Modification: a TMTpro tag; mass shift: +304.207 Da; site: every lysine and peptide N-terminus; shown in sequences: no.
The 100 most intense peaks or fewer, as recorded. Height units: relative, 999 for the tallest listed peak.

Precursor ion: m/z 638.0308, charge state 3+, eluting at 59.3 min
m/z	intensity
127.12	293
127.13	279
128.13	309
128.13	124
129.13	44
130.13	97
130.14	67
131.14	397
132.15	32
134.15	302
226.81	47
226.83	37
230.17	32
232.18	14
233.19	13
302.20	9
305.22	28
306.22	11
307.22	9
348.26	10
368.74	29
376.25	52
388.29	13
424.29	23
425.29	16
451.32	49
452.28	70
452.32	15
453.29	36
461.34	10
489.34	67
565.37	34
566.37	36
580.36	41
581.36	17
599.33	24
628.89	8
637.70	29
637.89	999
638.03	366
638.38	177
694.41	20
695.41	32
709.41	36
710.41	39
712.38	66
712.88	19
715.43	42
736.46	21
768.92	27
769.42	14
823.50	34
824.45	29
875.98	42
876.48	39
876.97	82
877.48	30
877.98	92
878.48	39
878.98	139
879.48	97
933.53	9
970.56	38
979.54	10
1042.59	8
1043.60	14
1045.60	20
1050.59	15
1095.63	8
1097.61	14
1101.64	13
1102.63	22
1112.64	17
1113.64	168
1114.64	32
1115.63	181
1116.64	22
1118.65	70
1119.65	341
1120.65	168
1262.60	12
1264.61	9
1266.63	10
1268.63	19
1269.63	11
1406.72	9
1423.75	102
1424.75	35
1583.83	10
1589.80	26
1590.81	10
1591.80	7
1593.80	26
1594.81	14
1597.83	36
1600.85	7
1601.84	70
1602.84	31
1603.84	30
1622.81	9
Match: ALPEFAQDKER, firm, 99%
Mods: only the fixed ones
Formula: C73[13C]14H140N18[15N]4O25
Calculated monoisotopic mass: 1911.0711 Da
Mass error: -0.3 ppm
Explained intensity: 42%
Bonds covered: 6 of 10
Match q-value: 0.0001
Measured neutral mass: 1911.071 Da
Annotated peaks: y3 736.46, y3++ 368.74, y5 979.54, y6 1050.59, y7++ 599.33, y9 1423.75, y9++ 712.38, y10++ 768.92, b1 376.25, b2 489.34, b4 715.43, b6 933.53, y9-NH3 1406.72, a1 348.26, a2 461.34, precursor+++ 638.03, tag ion 305.22, reporter 127.12, reporter 127.13, reporter 128.13, reporter 128.13, reporter 129.13, reporter 130.13, reporter 130.14, reporter 131.14, reporter 132.15, reporter 134.15, y9++ isotope 712.88, y10++ isotope 769.42, y9 isotope 1424.75

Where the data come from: The protease used was trypsin. MS instrument: Orbitrap Fusion Lumos.